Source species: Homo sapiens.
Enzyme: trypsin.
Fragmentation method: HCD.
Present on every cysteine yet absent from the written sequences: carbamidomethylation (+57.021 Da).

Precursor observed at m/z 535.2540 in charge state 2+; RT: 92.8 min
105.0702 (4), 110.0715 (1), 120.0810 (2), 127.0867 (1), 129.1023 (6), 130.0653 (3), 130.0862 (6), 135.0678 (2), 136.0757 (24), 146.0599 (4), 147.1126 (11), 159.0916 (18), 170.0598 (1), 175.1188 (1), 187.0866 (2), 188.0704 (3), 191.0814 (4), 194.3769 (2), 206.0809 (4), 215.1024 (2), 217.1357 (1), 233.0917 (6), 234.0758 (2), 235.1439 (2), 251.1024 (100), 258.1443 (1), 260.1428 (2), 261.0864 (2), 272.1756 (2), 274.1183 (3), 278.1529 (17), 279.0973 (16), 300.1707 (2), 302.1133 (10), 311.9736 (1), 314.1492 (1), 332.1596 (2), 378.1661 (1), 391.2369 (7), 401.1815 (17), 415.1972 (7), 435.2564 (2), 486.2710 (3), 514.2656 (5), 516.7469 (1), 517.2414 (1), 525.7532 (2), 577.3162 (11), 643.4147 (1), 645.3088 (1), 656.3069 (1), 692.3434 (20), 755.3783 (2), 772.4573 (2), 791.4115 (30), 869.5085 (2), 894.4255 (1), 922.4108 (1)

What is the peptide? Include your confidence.
N[Deamidated]YVDWIMK, very high

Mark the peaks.
251.10  a2
791.41  y6
136.08  imm(Y)
692.34  y5
159.09  imm(W)
278.15  y2
401.18  internal VDW
279.10  b2
577.32  y4
147.11  y1
302.11  internal DW
391.24  y3
415.20  internal DWI
129.10  y1-H2O
130.09  y1-NH3
514.27  internal VDWI
274.12  internal DW-CO
261.09  b2-H2O
272.18  internal WI-CO
300.17  internal WI
260.14  y2-H2O
215.10  internal VD
378.17  b3

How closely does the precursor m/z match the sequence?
-1.5 ppm, based on a calculated m/z of 535.2548.